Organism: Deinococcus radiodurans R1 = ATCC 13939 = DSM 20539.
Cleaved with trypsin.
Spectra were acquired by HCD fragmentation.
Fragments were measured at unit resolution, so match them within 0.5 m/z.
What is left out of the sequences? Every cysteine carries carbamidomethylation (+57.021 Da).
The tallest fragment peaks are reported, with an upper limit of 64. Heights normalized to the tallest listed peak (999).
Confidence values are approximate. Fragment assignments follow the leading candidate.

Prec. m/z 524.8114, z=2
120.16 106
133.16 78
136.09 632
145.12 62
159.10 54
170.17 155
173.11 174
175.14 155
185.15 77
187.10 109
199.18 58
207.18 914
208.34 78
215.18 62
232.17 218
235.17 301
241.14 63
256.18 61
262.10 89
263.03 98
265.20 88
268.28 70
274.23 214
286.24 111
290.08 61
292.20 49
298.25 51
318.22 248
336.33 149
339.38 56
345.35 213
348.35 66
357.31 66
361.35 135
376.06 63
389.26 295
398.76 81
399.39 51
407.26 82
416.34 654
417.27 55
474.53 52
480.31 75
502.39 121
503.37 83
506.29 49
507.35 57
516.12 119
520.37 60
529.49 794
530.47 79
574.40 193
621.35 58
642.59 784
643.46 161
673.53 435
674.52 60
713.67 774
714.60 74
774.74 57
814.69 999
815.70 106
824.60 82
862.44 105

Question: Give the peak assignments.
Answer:
y1 +R: 175.14
y2 +G: 232.17
y3 +L: 345.35
y4 +A: 416.34
y5 +L: 529.49
y5++: 265.20
y6 +L: 642.59
y7 +A: 713.67
y8 +T: 814.69
b2 +AY: 235.17
b3 +T: 336.33
b4 +A: 407.26
b5 +L: 520.37
y2-NH3: 215.18
b3-H2O: 318.22
b4-H2O: 389.26
b5-H2O: 502.39
a2: 207.18
prec-H2O++: 516.12
imm Y: 136.09
y4 iso1: 417.27
y5 iso1: 530.47
y6 iso1: 643.46
y7 iso1: 714.60
y8 iso1: 815.70

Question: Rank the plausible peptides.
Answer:
1. AYTALLALGR	firm

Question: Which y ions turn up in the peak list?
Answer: y1, y2, y3, y4, y5, y6, y7 and y8.

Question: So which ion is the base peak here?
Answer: The ion observed at m/z 814.69 is y8. It represents the last 8 residues (TALLALGR), charge 1+.

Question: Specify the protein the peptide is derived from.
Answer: Transcription regulator TrmB N-terminal domain-containing protein (DR_0005, Q9RYE4), residues 19 to 28.

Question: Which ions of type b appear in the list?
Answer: b2, b3, b4 and b5.